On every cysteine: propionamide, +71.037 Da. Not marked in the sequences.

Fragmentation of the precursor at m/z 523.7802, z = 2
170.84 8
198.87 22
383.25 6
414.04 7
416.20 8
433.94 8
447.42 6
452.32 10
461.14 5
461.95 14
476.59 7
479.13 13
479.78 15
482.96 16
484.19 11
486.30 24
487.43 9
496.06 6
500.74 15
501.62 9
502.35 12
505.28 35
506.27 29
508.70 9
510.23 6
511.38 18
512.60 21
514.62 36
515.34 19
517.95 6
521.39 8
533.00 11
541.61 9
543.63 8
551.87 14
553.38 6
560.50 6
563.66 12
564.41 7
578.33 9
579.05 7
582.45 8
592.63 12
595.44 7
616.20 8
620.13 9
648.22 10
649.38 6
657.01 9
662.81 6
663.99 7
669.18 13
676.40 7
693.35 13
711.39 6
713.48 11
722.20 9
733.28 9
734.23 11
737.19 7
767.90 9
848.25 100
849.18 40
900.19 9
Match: VVDGIEWTK, almost certain, 99%
Modifications: none
Calculated mass: 1045.5444 Da
Precursor mass error: +1.4 ppm
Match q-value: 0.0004
Protein match: D-3-phosphoglycerate dehydrogenase (CPZ25_016590, A0A4P9CDB3)
Protein's organism: Eubacterium maltosivorans
Order taken from the database: I5-T8
Peak labels:
b2	198.87
precursor-H2O^2+	514.62
y5	676.40
y6	733.28
y7	848.25
y7 M+1	849.18
b8	900.19

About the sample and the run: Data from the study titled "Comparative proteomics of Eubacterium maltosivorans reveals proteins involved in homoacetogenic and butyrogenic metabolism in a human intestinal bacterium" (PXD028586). The analysed material came from Eubacterium maltosivorans. Recorded for this sample: material: cells; time: late exponential phase. Protease: trypsin. MS/MS on LTQ Orbitrap, fragmentation by CID. Expect fragment mass errors of up to 0.5 m/z.